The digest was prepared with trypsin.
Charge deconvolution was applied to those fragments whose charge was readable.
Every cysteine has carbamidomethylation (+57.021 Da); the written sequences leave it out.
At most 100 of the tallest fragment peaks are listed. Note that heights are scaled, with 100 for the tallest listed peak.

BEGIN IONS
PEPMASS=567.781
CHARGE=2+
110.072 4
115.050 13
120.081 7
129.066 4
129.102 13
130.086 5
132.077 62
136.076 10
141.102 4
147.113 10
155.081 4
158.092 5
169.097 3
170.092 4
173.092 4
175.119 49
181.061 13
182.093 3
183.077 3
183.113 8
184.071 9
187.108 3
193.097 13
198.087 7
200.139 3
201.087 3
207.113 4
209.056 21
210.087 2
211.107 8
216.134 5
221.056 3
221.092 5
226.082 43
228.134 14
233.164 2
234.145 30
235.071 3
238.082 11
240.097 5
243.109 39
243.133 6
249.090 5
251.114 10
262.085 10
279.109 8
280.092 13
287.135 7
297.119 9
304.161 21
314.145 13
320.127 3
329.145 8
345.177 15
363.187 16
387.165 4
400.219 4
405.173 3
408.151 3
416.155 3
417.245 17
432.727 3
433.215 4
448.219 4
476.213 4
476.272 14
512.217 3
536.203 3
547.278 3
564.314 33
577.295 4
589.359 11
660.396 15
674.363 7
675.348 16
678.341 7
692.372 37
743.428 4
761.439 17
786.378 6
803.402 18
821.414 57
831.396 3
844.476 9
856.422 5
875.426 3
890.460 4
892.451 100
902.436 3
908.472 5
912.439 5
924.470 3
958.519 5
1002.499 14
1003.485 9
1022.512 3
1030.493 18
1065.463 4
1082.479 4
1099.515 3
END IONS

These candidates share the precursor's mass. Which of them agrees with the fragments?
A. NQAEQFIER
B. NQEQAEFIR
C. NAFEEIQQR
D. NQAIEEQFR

Choose A, NQAEQFIER. For the b and y ions, the match counts are 10 for A, 4 for B, 1 for C and 5 for D.

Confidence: 99%
Annotated peaks:
120.08 immonium F
158.09 y(1)-NH3
173.09 int(AE-CO)
175.12 y(1)
183.08 int(AE-H2O)
201.09 int(AE)
226.08 b(2)-NH3
243.11 b(2)
243.13 int(IE)
287.14 y(2)-NH3
297.12 b(3)-NH3
304.16 y(2)
314.15 b(3)
329.15 int(QAE)
387.17 int(EQF-H2O)
400.22 y(3)-NH3
405.17 int(EQF)
417.25 y(3)
476.21 int(AEQF)
564.31 y(4)
674.36 y(5)-H2O
675.35 y(5)-NH3
692.37 y(5)
803.40 y(6)-H2O
821.41 y(6)
831.40 b(7)
875.43 y(7)-NH3
892.45 y(7)
1002.50 y(8)-H2O
1003.49 y(8)-NH3